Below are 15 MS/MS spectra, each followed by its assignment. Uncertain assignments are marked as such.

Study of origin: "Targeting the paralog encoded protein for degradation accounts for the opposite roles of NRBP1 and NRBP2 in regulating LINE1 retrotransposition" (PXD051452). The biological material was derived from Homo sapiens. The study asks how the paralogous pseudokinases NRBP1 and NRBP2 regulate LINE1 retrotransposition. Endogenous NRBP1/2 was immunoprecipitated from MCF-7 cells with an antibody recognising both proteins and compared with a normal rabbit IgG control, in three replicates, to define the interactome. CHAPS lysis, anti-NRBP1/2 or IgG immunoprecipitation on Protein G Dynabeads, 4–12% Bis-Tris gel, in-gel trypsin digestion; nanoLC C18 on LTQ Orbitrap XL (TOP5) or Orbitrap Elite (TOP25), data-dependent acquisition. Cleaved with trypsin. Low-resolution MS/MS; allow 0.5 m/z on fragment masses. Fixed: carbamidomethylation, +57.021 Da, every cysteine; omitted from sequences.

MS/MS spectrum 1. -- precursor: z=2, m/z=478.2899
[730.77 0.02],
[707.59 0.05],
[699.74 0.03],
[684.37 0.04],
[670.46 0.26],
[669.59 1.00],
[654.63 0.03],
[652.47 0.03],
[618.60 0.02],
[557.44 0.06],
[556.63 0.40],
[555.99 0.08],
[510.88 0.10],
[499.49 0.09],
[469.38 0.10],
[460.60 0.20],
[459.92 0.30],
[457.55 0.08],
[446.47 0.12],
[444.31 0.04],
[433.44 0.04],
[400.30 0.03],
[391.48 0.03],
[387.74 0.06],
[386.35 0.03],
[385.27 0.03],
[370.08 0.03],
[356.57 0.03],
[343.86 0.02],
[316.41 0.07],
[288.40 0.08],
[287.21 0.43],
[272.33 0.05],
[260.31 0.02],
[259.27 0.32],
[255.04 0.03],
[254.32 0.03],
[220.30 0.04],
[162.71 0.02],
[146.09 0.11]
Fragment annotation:
ion	m/z
y2	272.33
y3	385.27
y4	499.49
y5	556.63
y6	669.59
b2	287.21
b3	400.30
b4	457.55
b6	684.37
y2-18	254.32
y6-17	652.47
a2	259.27
parent-18^2	469.38
y5 M+1	557.44
y6 M+1	670.46
Peptide call: [+26.0157]-LFIGNLPR
Confidence: 0.80
Not ruled out: something else, 0.20

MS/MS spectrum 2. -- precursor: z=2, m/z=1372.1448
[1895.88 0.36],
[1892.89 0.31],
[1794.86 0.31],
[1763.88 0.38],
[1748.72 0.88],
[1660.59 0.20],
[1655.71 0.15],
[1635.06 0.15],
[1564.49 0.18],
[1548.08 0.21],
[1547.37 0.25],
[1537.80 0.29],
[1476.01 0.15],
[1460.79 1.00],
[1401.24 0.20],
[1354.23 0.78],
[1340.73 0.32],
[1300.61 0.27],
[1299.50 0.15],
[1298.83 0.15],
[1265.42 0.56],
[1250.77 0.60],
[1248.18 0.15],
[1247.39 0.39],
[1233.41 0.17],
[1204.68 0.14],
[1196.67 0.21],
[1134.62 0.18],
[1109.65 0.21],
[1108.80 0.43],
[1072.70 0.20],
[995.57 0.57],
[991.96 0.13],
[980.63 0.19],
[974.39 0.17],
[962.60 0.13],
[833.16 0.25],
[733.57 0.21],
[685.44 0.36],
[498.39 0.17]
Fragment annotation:
ion	m/z
y6	733.57
y8	995.57
y9	1108.80
y11	1250.77
y13	1460.79
y14	1548.08
y15	1635.06
y16	1763.88
y17	1892.89
b9	980.63
b11	1196.67
b17	1748.72
b18	1895.88
b9-18	962.60
Peptide call: [+26.0157]-SSSFSDTLEESSPIAAIFDTENLEK
Confidence: 0.35
Not ruled out: something else, 0.65

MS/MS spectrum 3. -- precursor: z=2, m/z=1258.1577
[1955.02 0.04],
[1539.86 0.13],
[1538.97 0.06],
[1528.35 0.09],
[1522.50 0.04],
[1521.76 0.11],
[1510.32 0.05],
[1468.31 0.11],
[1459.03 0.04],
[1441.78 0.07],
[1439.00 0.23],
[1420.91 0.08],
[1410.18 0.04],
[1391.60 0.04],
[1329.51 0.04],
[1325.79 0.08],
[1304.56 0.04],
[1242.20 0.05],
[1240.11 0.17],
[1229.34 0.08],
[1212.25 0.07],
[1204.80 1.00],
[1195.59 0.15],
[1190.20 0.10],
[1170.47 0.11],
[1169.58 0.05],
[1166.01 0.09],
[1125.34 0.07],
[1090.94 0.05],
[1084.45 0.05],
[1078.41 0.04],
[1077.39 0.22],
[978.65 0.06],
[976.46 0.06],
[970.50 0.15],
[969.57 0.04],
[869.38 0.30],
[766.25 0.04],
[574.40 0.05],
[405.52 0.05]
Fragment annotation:
ion	m/z
y8	976.46
y9	1077.39
y10	1190.20
b11	1125.34
b13	1325.79
b14	1439.00
b15	1539.86
y18-18^2	978.65
b12-17	1195.59
b14-18	1420.91
b15-18	1521.76
y9 M+1	1078.41
Peptide call: LDIISPQLSSASLLTP[+15.9949]QSAECLR
Confidence: 0.35
Not ruled out: something else, 0.65

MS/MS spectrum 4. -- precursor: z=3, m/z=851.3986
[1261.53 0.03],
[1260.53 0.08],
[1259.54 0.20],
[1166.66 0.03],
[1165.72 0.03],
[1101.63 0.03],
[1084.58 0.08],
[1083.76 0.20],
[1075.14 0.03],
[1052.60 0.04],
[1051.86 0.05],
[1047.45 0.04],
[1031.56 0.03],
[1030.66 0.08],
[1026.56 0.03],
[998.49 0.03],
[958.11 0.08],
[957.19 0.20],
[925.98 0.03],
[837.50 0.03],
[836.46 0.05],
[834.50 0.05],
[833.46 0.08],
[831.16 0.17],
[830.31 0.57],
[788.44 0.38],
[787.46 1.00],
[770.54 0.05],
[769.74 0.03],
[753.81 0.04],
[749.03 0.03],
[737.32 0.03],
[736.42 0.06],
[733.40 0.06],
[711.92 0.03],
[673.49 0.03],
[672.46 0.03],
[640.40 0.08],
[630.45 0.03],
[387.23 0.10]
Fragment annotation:
ion	m/z
y3	387.23
y9	1047.45
y11	1259.54
y11^2	630.45
y17^2	957.19
y18^2	1030.66
b5	640.40
b7	836.46
b10	1165.72
b16^2	925.98
b19^2	1083.76
b7 M+1	837.50
b10 M+1	1166.66
y11 M+1	1260.53
Peptide call: ILEHM[+15.9949]PVSNQKPDTDEAEDPE[+14.0157]K
Confidence: 0.35
Not ruled out: something else, 0.65

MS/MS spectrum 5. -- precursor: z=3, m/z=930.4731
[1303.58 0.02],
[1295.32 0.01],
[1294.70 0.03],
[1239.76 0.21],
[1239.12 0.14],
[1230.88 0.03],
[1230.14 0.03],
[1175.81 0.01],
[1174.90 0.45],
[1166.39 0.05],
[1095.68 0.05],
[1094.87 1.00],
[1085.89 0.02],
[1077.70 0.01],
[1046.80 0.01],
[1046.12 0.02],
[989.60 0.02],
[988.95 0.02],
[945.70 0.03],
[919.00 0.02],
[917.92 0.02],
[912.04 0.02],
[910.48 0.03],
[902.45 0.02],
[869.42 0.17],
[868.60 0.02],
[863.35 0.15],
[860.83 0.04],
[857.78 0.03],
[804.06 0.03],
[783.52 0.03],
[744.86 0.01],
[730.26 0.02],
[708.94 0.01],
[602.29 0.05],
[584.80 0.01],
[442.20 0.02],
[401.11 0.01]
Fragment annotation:
ion	m/z
y7	869.42
y13^2	804.06
y14^2	860.83
y16^2	945.70
y17^2	988.95
y18^2	1046.12
y19^2	1094.87
y19^3	730.26
y20^2	1174.90
y20^3	783.52
y21^2	1239.12
b4	442.20
b5	602.29
y21-18^2	1230.14
y22-18^3	863.35
Peptide call: ALQECPNSGILW[+3.9949]SEAIFLEARPQR
Confidence: 0.40
Not ruled out: something else, 0.60

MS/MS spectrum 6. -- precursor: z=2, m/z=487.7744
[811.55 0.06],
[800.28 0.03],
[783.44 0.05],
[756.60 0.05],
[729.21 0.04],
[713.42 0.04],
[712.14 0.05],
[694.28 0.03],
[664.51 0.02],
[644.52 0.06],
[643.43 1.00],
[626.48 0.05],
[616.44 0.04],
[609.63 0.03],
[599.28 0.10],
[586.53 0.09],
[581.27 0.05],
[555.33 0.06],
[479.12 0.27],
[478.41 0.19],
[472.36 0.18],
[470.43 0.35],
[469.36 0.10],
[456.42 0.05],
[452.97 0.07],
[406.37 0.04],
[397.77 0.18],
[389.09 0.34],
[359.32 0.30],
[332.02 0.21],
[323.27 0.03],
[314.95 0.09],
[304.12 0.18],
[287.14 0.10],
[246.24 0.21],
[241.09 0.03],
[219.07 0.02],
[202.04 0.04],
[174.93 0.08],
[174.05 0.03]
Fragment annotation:
ion	m/z
y1	174.93
y2	246.24
y3	359.32
y4	472.36
y5	586.53
y6	643.43
y7	756.60
b2	332.02
b3	389.09
b5	616.44
b7	800.28
y6-17	626.48
b5-17	599.28
b7-17	783.44
a2	304.12
parent-18^2	479.12
y6 M+1	644.52
Peptide call: W[+31.9898]LGNLLAR
Confidence: 0.90
Molecular formula: C44H71N13O12
Calculated monoisotopic mass: 973.5345 Da
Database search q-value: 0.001

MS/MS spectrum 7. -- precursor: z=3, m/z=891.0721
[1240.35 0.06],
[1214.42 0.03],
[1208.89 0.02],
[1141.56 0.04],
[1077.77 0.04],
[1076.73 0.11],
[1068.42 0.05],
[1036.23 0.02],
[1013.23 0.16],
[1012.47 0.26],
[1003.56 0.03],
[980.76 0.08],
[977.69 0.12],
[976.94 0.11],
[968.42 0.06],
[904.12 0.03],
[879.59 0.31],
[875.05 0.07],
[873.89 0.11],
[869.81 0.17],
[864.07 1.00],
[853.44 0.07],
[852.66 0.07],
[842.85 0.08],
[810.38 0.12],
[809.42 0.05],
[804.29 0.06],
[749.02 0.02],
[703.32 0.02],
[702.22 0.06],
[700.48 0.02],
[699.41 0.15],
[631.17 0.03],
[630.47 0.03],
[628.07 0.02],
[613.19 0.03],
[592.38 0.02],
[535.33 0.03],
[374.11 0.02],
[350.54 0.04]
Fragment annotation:
ion	m/z
y6	699.41
y8	869.81
y10^2	535.33
y11^2	592.38
y18^2	976.94
y19^2	1012.47
y20^2	1076.73
y22^3	810.38
y19-18^2	1003.56
b3-17	374.11
b5-17	631.17
b6-17	702.22
y6 M+1	700.48
b6-17 M+1	703.32
Peptide call: QDM[+15.9949]EQAMTSSEM[+31.9898]ANSLGLPALKDR
Confidence: 0.20
Not ruled out: QDM[+15.9949]EQAM[+31.9898]TSSEMANSLGLPALKDR, 0.15; something else, 0.65
These differ only in where the modification sits.

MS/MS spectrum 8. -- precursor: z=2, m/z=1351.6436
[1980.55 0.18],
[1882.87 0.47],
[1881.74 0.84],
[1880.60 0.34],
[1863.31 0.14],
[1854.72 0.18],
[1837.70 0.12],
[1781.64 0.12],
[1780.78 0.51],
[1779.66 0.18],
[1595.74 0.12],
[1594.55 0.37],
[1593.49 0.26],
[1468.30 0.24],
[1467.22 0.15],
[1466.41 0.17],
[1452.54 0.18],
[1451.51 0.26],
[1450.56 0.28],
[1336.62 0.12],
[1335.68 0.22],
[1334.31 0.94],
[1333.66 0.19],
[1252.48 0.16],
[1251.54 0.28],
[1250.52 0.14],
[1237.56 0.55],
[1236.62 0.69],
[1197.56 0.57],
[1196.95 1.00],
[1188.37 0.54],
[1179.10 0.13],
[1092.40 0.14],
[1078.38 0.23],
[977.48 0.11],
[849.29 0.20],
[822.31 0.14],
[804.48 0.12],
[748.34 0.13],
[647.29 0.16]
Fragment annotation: none made
Peptide call: unknown

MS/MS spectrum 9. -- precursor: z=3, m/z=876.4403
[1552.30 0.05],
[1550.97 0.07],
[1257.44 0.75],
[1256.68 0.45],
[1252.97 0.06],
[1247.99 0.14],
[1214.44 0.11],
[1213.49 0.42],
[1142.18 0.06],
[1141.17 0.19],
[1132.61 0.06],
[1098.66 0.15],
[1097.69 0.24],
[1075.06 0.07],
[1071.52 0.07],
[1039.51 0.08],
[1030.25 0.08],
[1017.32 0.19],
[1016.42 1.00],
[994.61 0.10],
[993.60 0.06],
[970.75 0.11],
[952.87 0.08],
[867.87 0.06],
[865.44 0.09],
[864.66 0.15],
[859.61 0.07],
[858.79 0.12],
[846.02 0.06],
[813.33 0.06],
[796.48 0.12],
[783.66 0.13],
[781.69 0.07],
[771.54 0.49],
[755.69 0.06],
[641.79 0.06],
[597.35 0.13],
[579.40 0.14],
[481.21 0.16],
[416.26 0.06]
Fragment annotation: none made
Peptide call: none found

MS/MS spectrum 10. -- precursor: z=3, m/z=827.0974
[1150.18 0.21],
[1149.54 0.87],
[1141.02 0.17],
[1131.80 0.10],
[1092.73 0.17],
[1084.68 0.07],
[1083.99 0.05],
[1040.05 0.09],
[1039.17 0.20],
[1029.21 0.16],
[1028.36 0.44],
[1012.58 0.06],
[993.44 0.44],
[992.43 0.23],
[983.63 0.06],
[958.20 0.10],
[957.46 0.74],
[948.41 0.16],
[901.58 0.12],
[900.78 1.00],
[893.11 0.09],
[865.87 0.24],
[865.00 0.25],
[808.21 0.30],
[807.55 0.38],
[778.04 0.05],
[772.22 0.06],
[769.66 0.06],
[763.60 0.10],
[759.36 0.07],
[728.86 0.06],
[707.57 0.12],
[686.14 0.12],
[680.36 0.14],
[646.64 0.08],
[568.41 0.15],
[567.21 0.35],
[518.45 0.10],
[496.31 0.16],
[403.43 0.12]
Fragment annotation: none made
Peptide call: no reliable match

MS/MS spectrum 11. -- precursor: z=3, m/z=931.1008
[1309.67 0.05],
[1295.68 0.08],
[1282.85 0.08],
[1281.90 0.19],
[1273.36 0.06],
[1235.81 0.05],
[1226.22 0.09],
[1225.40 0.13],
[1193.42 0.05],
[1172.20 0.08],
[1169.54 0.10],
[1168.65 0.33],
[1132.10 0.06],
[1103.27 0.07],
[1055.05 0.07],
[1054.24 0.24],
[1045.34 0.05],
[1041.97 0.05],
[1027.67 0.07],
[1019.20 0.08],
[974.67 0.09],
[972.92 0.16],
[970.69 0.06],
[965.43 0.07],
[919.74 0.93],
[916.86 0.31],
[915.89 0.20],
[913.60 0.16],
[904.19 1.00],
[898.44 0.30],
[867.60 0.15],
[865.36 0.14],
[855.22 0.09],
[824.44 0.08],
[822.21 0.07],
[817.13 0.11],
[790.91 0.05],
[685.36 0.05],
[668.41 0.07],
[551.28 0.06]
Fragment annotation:
ion	m/z
y9	965.43
y14^2	822.21
y15^2	865.36
y16^2	915.89
y17^2	972.92
y18^2	1054.24
y20^2	1168.65
y21^2	1225.40
y21^3	817.13
y22^2	1281.90
b6	685.36
b18^2	1041.97
b6-17	668.41
Peptide call: QTIINDYITSQQM[+15.9949]HHNAATAM[+31.9898]AQR
Confidence: 0.65
Not ruled out: QTIINDYITSQQMH[+15.9949]HNAATAM[+31.9898]AQR, 0.05; QTIINDYITSQQMHH[+15.9949]NAATAM[+31.9898]AQR, 0.05; something else, 0.25
These differ only in where the modification sits.

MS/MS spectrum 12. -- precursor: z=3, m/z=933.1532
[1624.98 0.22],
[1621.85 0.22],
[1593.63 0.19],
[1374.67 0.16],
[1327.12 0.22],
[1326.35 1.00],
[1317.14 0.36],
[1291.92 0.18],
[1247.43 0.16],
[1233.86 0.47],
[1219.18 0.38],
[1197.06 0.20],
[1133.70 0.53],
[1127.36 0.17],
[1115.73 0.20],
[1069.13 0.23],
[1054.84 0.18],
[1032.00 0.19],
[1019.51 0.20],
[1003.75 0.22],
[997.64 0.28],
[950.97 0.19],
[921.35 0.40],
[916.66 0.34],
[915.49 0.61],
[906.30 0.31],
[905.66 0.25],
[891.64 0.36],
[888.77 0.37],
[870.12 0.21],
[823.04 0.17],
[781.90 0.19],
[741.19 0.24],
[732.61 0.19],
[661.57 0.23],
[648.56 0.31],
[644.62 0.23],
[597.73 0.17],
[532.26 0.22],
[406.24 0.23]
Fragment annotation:
ion	m/z
y5	532.26
y6	661.57
y8	888.77
y9	1003.75
y12	1317.14
b9	1054.84
b11^2	648.56
b19^2	1069.13
b20^2	1133.70
b24^2	1326.35
y6-17	644.62
b13-18^2	732.61
Peptide call: [+26.0157]-LENDKESLVLQVSVLTDQVEAQGEK
Confidence: 0.35
Not ruled out: something else, 0.65

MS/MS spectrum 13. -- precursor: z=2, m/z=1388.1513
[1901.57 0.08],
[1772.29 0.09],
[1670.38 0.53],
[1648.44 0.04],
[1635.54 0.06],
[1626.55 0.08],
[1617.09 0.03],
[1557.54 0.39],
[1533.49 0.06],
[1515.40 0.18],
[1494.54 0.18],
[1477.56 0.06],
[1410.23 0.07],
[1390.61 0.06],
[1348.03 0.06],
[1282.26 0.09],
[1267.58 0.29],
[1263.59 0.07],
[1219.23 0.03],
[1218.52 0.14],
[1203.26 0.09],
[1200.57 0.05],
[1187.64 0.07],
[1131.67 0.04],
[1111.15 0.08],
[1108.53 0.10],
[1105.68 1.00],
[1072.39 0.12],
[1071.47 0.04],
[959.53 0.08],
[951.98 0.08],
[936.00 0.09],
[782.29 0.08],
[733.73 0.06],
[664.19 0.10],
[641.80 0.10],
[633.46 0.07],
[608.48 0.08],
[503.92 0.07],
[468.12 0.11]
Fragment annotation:
ion	m/z
y5	633.46
y9	1105.68
y10	1218.52
y12	1494.54
y20^2	1203.26
y21^2	1267.58
b4	468.12
b13	1557.54
b14	1670.38
y10-18	1200.57
y12-17	1477.56
b11-18	1263.59
Peptide call: [+26.0157]-SQEPLPDDDEEFELPEFVEPFLK
Confidence: 0.40
Not ruled out: something else, 0.60

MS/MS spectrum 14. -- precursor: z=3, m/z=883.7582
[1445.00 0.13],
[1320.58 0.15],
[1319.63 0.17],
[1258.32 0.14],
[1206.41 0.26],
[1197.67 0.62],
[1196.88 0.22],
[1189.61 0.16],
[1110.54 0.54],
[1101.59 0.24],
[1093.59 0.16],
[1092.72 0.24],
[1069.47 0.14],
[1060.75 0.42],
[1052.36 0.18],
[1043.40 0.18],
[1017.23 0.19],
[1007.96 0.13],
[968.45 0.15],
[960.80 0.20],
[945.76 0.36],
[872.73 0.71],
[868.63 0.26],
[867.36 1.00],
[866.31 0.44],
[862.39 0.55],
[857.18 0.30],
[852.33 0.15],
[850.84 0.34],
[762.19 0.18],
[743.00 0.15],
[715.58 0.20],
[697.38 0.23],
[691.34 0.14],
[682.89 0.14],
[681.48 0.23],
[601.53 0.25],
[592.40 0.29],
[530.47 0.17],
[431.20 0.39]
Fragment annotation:
ion	m/z
y4	431.20
y5	530.47
y6	601.53
y9	945.76
y10	1092.72
y19^2	968.45
b18^2	960.80
b20^2	1060.75
b6-17	697.38
y10 M+1	1093.59
Peptide call: QKPM[+15.9949]NVGLSETQNGGM[+15.9949]SQEAVGNIK
Confidence: 0.35
Not ruled out: something else, 0.65

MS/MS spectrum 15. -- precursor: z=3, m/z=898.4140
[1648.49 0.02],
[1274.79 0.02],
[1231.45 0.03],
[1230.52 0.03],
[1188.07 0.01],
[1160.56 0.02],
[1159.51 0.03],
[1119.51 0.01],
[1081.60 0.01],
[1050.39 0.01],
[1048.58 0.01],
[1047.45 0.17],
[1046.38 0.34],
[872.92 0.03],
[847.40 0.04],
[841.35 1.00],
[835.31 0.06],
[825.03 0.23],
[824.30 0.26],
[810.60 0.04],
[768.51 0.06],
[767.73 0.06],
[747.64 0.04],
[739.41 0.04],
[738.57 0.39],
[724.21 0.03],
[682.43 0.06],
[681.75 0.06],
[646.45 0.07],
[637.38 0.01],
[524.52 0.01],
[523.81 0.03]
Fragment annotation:
ion	m/z
y10	1046.38
y15^2	825.03
b12^2	767.73
b13^2	824.30
b16^3	681.75
y14-17^2	738.57
y10 M+1	1047.45
Peptide call: LM[+15.9949]YEHNLQRTACNMTYGSFGGVK
Confidence: 0.35
Not ruled out: something else, 0.65